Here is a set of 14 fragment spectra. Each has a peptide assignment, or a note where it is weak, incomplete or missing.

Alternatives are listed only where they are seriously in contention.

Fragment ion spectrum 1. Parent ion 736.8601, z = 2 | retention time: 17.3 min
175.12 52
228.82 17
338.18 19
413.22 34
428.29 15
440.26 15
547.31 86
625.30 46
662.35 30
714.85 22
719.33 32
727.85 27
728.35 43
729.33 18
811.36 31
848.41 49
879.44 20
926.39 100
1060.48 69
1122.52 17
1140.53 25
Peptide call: AAGGRPDADDLTSAR (confidence 0.90)
Explained intensity: 79%; Backbone bonds with an ion: 6 of 14
Fragment assignments: 175.12 -> y1, 413.22 -> b5, 547.31 -> y5, 625.30 -> b7, 662.35 -> y6, 727.85 -> p-H2O++, 728.35 -> p-NH3++, 811.36 -> b9, 848.41 -> y8, 926.39 -> b10, 1060.48 -> y10, 1122.52 -> b12-H2O, 1140.53 -> b12

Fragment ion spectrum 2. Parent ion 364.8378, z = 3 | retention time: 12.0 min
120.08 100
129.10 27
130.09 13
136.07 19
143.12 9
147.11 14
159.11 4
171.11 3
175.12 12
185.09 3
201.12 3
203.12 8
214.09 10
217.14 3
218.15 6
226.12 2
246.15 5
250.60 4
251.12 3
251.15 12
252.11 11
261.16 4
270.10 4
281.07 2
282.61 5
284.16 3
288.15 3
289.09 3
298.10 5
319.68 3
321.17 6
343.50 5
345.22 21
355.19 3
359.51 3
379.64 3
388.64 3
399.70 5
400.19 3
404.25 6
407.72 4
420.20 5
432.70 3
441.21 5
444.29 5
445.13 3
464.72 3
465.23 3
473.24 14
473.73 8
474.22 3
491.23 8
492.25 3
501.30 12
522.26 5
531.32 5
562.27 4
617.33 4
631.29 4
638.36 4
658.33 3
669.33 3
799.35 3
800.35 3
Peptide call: FM[Oxidation]C[Carbamidomethyl]HPSVAK (confidence 0.99)
Explained intensity: 48%; Backbone bonds with an ion: 7 of 8
Fragment assignments: 120.08 -> imm(F), 129.10 -> y1-H2O, 130.09 -> y1-NH3, 147.11 -> y1, 159.11 -> y3++, 201.12 -> y2-NH3, 218.15 -> y2, 251.15 -> y5++, 284.16 -> PSV internal, 319.68 -> y6++, 343.50 -> p-CH4SO+++, 355.19 -> PSVA internal, 379.64 -> b6-H2O++, 388.64 -> b6++, 399.70 -> y7++, 404.25 -> y4, 445.13 -> M[Oxidation]C[Carbamidomethyl]H internal, 501.30 -> y5, 638.36 -> y6

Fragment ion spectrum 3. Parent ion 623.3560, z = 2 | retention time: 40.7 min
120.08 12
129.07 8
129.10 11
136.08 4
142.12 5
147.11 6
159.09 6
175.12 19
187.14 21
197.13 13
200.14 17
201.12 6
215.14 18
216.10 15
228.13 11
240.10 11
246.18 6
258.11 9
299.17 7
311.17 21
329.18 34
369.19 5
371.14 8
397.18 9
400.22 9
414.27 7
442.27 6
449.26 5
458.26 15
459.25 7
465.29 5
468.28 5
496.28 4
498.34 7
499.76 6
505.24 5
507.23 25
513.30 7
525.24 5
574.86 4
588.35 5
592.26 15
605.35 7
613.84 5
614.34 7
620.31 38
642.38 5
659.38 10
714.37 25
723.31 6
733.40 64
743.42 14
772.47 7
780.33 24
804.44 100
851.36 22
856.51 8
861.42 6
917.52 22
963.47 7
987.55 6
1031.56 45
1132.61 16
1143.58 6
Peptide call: ITNLALIC[Carbamidomethyl]TAR (confidence 0.90)
Explained intensity: 60%; Backbone bonds with an ion: 8 of 10
Fragment assignments: 175.12 -> y1, 187.14 -> a2, 197.13 -> b2-H2O, 200.14 -> NL-CO internal, 215.14 -> b2, 216.10 -> TN internal, 228.13 -> NL internal, 299.17 -> NLA internal, 311.17 -> b3-H2O, 329.18 -> b3, 400.22 -> TNLA internal, 414.27 -> a4, 442.27 -> b4, 496.28 -> b5-NH3, 507.23 -> y4, 513.30 -> b5, 620.31 -> y5, 733.40 -> y6, 804.44 -> y7, 917.52 -> y8, 1031.56 -> y9, 1132.61 -> y10

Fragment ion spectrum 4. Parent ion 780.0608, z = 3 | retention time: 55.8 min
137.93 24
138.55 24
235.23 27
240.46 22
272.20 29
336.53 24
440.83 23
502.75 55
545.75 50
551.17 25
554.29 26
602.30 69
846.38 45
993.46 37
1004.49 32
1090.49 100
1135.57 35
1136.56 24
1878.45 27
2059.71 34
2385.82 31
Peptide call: LPINHC[Carbamidomethyl]SLSLLPFEDPVC[Carbamidomethyl]AR (confidence 0.60)
Fragment assignments: 502.75 -> b9-H2O++, 545.75 -> y9++, 602.30 -> y5, 846.38 -> y7, 993.46 -> y8, 1004.49 -> b9-H2O, 1090.49 -> y9

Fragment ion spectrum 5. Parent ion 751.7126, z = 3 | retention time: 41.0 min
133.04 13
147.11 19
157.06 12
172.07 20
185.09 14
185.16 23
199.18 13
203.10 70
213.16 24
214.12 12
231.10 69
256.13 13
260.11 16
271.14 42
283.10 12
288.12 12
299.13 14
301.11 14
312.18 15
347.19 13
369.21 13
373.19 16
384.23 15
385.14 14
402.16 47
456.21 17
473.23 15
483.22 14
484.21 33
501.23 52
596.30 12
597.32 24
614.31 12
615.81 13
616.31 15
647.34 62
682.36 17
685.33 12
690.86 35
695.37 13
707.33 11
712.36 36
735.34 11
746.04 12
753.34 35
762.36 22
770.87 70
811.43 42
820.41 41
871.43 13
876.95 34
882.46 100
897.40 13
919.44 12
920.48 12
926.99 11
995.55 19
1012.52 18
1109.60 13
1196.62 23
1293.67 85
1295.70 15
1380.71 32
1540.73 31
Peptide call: TEGNVLVC[Carbamidomethyl]SPSNIAVDHLAEK (confidence 0.99)
Explained intensity: 75%; Backbone bonds with an ion: 15 of 20
Fragment assignments: 133.04 -> imm(C(cam)), 147.11 -> y1, 172.07 -> GN internal, 185.09 -> SP internal, 185.16 -> VL-CO internal, 203.10 -> a2, 213.16 -> VL internal, 214.12 -> NV internal, 231.10 -> b2, 260.11 -> VC[Carbamidomethyl] internal, 271.14 -> GNV internal, 288.12 -> b3, 299.13 -> PSN internal, 347.19 -> y3, 385.14 -> b4-NH3, 402.16 -> b4, 473.23 -> a5, 483.22 -> b5-H2O, 484.21 -> b5-NH3, 501.23 -> b5, 596.30 -> b6-H2O, 614.31 -> b6, 647.34 -> y12++, 690.86 -> y13++, 695.37 -> b7-H2O, 712.36 -> y6, 762.36 -> y14-NH3++, 770.87 -> y14++, 811.43 -> y7, 820.41 -> y15++, 876.95 -> y16++, 882.46 -> y8, 995.55 -> y9, 1196.62 -> y11, 1293.67 -> y12, 1380.71 -> y13, 1540.73 -> y14

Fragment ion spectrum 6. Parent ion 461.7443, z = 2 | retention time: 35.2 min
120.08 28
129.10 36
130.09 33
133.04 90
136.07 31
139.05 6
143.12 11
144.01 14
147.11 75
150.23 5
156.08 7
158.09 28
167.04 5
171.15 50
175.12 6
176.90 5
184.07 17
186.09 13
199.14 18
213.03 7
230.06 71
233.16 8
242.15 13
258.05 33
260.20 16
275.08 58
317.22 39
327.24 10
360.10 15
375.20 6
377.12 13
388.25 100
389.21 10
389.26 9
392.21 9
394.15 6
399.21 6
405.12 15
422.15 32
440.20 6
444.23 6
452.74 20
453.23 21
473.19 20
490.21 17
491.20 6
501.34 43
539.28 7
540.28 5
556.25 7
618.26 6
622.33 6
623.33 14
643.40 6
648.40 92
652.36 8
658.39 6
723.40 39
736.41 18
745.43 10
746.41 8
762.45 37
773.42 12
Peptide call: C[Carbamidomethyl]NFIAGIK (confidence 0.99)
Explained intensity: 59%; Backbone bonds with an ion: 7 of 7
Fragment assignments: 120.08 -> imm(F), 129.10 -> y1-H2O, 130.09 -> y1-NH3, 133.04 -> a1, 147.11 -> y1, 242.15 -> IAG internal, 258.05 -> b2-NH3, 260.20 -> y2, 275.08 -> b2, 317.22 -> y3, 375.20 -> NFI internal, 388.25 -> y4, 394.15 -> a3, 405.12 -> b3-NH3, 422.15 -> b3, 452.74 -> p-H2O++, 453.23 -> p-NH3++, 501.34 -> y5, 648.40 -> y6, 745.43 -> y7-NH3, 762.45 -> y7

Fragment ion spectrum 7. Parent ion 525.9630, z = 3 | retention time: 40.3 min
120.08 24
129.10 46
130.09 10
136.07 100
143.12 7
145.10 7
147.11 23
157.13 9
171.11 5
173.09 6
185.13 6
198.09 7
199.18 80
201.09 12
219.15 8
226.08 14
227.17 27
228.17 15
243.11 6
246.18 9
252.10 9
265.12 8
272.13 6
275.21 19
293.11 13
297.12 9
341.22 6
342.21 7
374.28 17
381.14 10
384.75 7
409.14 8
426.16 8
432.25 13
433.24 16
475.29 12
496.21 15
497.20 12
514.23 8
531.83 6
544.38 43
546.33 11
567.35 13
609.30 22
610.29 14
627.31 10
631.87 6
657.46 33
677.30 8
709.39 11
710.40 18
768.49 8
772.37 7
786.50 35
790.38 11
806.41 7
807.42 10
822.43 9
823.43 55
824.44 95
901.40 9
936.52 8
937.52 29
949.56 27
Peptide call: QNAEALYELGIVKK (confidence 0.99)
Explained intensity: 55%; Backbone bonds with an ion: 11 of 13
Fragment assignments: 129.10 -> y1-H2O, 130.09 -> y1-NH3, 136.07 -> imm(Y), 143.12 -> LG-CO internal, 147.11 -> y1, 157.13 -> AL-CO internal, 171.11 -> LG internal, 173.09 -> AE-CO internal, 185.13 -> AL internal, 201.09 -> AE internal, 226.08 -> b2-NH3, 243.11 -> b2, 265.12 -> YE-CO internal, 272.13 -> AEA internal, 275.21 -> y2, 293.11 -> YE internal, 297.12 -> b3-NH3, 374.28 -> y3, 384.75 -> y7-H2O++, 426.16 -> b4-NH3, 475.29 -> y8++, 496.21 -> b5-H2O, 497.20 -> b5-NH3, 514.23 -> b5, 531.83 -> y9++, 544.38 -> y5, 567.35 -> y10++, 609.30 -> b6-H2O, 610.29 -> b6-NH3, 627.31 -> b6, 631.87 -> y11++, 657.46 -> y6, 768.49 -> y7-H2O, 772.37 -> b7-H2O, 786.50 -> y7, 790.38 -> b7, 901.40 -> b8-H2O, 949.56 -> y8

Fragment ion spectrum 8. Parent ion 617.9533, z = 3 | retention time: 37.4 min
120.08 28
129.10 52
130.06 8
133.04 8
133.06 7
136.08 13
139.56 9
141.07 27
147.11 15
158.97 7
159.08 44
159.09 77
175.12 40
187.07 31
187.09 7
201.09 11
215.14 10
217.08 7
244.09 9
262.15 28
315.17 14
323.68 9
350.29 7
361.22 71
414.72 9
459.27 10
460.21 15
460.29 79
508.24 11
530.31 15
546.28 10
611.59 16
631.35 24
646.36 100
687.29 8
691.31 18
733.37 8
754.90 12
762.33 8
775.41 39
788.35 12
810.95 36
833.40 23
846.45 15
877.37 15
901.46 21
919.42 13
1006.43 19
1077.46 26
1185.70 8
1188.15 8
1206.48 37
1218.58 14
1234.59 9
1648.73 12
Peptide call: GEGFDKGADEAEWVVSR (confidence 0.99)
Explained intensity: 65%; Backbone bonds with an ion: 13 of 16
Fragment assignments: 120.08 -> imm(F), 159.08 -> a2, 159.09 -> imm(W), 175.12 -> y1, 187.07 -> b2, 201.09 -> EA internal, 244.09 -> b3, 262.15 -> y2, 315.17 -> y5-NH3++, 323.68 -> y5++, 361.22 -> y3, 414.72 -> y7-H2O++, 460.29 -> y4, 646.36 -> y5, 691.31 -> b7, 762.33 -> b8, 775.41 -> y6, 833.40 -> y15++, 846.45 -> y7, 877.37 -> b9, 1006.43 -> b10, 1077.46 -> b11, 1206.48 -> b12, 1218.58 -> y11, 1648.73 -> y15-NH3

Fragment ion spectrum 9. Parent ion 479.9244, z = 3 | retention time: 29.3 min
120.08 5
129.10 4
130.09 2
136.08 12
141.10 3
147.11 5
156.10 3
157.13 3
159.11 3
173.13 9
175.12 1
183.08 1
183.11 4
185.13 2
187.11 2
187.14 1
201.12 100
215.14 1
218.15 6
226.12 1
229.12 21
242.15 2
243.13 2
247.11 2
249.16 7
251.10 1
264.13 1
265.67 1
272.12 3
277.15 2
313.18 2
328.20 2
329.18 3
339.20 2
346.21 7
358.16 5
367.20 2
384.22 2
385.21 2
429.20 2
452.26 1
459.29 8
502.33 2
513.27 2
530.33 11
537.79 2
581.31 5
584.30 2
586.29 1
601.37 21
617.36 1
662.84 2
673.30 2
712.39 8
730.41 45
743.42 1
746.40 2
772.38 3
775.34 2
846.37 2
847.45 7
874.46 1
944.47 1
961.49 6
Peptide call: LYSISQELNKDK (confidence 0.90)
Explained intensity: 14%; Backbone bonds with an ion: 8 of 11
Fragment assignments: 129.10 -> y1-H2O, 130.09 -> y1-NH3, 136.08 -> imm(Y), 147.11 -> y1, 187.11 -> y3-NH3++, 249.16 -> a2, 277.15 -> b2, 537.79 -> y9++, 581.31 -> y10++, 617.36 -> y5, 662.84 -> y11++, 746.40 -> y6, 874.46 -> y7, 944.47 -> y8-NH3, 961.49 -> y8

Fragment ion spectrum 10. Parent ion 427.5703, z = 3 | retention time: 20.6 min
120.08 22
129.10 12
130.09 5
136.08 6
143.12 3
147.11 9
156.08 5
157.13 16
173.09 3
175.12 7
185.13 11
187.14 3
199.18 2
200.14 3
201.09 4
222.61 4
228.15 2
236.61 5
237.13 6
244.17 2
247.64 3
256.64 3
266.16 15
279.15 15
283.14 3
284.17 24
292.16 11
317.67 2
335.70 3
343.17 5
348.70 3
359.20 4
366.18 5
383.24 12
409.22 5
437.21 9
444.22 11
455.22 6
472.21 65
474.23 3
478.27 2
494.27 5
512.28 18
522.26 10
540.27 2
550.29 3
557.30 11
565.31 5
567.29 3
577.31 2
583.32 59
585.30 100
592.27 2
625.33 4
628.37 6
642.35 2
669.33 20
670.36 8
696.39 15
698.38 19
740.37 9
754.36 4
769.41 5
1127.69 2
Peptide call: ARDELLAEVHK (confidence 0.99)
Explained intensity: 73%; Backbone bonds with an ion: 9 of 10
Fragment assignments: 129.10 -> y1-H2O, 130.09 -> y1-NH3, 147.11 -> y1, 157.13 -> LA-CO internal, 173.09 -> AE-CO internal, 185.13 -> LA internal, 201.09 -> AE internal, 228.15 -> b2, 236.61 -> b4++, 237.13 -> VH internal, 247.64 -> y4-H2O++, 256.64 -> y4++, 266.16 -> y2-H2O, 284.17 -> y2, 292.16 -> y5++, 343.17 -> b3, 348.70 -> y6++, 366.18 -> EVH internal, 383.24 -> y3, 437.21 -> AEVH internal, 444.22 -> a4, 472.21 -> b4, 494.27 -> y4-H2O, 512.28 -> y4, 557.30 -> a5, 565.31 -> y5-H2O, 567.29 -> b5-H2O, 583.32 -> y5, 585.30 -> b5, 696.39 -> y6, 698.38 -> b6, 769.41 -> b7

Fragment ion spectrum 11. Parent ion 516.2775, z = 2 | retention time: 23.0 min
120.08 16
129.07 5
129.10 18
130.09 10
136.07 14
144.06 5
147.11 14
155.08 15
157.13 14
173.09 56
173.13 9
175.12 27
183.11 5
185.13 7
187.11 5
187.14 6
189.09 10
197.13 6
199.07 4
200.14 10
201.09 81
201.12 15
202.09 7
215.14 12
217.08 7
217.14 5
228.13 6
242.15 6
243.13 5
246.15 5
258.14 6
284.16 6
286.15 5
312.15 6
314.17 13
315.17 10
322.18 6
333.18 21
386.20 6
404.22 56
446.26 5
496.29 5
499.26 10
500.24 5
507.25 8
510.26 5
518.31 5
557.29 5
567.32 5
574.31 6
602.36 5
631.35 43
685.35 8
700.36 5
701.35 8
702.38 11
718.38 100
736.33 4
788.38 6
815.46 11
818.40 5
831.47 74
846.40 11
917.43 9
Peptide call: AELSNIASAR (confidence 0.99)
Explained intensity: 64%; Backbone bonds with an ion: 7 of 9
Fragment assignments: 157.13 -> IA-CO internal, 173.09 -> a2, 173.13 -> LS-CO internal, 175.12 -> y1, 183.11 -> LS-H2O internal, 185.13 -> IA internal, 200.14 -> NI-CO internal, 201.09 -> b2, 201.12 -> LS internal, 215.14 -> EL-CO internal, 228.13 -> NI internal, 243.13 -> EL internal, 246.15 -> y2, 314.17 -> b3, 333.18 -> y3, 404.22 -> y4, 631.35 -> y6, 700.36 -> y7-H2O, 701.35 -> y7-NH3, 718.38 -> y7, 831.47 -> y8

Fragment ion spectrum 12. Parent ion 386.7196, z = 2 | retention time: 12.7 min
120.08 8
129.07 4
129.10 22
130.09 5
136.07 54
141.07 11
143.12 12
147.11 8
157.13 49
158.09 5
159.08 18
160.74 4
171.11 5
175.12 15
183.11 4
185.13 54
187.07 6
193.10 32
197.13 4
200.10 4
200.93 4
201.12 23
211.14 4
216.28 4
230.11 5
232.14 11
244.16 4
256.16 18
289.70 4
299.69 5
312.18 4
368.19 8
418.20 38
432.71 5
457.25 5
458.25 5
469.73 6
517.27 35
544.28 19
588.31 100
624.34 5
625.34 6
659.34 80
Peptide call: IAAVGEGR (confidence 0.99)
Explained intensity: 62%; Backbone bonds with an ion: 6 of 7
Fragment assignments: 143.12 -> AV-CO internal, 157.13 -> a2, 158.09 -> y1-NH3, 159.08 -> GE-CO internal, 171.11 -> AV internal, 175.12 -> y1, 185.13 -> b2, 187.07 -> GE internal, 232.14 -> y2, 256.16 -> b3, 418.20 -> y4, 517.27 -> y5, 588.31 -> y6, 659.34 -> y7

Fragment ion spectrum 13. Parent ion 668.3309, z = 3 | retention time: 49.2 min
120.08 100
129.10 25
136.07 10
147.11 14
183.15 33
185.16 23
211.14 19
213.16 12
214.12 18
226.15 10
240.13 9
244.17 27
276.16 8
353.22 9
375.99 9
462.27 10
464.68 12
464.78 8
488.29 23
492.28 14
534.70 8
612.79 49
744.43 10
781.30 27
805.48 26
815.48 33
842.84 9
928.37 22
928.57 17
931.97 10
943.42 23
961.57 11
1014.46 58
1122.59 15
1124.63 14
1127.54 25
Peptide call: DNHNWNFFLAQKPFPK (confidence 0.90)
Explained intensity: 44%; Backbone bonds with an ion: 8 of 15
Fragment assignments: 120.08 -> imm(F), 129.10 -> y1-H2O, 147.11 -> y1, 226.15 -> y2-H2O, 244.17 -> y2, 464.68 -> b7++, 464.78 -> y8++, 488.29 -> y4, 744.43 -> y6, 781.30 -> b6, 815.48 -> y7, 928.37 -> b7, 928.57 -> y8

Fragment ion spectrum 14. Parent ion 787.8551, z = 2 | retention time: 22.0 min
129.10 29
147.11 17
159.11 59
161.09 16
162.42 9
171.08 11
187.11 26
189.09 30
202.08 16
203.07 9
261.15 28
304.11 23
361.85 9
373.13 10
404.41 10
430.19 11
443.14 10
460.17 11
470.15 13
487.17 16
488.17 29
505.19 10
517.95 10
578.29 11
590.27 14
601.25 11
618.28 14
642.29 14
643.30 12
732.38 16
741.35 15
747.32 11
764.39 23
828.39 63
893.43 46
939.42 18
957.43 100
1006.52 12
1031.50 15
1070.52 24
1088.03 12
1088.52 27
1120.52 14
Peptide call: TSDSNIESVNM[Oxidation]AYK (confidence 0.99)
Explained intensity: 75%; Backbone bonds with an ion: 8 of 13
Fragment assignments: 129.10 -> y1-H2O, 147.11 -> y1, 159.11 -> SV-CO internal, 161.09 -> a2, 171.08 -> b2-H2O, 187.11 -> SV internal, 189.09 -> b2, 202.08 -> SN internal, 203.07 -> SD internal, 304.11 -> b3, 373.13 -> b4-H2O, 430.19 -> DSNI internal, 487.17 -> b5-H2O, 488.17 -> b5-NH3, 505.19 -> b5, 578.29 -> y5-CH4SO, 590.27 -> a6, 601.25 -> b6-NH3, 618.28 -> b6, 642.29 -> y5, 741.35 -> y6, 764.39 -> y7-CH4SO, 828.39 -> y7, 893.43 -> y8-CH4SO, 939.42 -> y8-H2O, 957.43 -> y8, 1070.52 -> y9

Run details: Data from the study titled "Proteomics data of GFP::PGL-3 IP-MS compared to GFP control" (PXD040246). Sample organism: Caenorhabditis elegans. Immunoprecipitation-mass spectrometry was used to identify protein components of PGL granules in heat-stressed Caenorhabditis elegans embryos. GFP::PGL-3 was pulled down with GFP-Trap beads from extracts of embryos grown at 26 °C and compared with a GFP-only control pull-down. Sample details: material: embryos; treatment: heat stress (26 °C); extract: GFP-Trap immunoprecipitation. The digesting enzyme was trypsin. Instrument used: Orbitrap Exploris 480. Fragmentation used: HCD.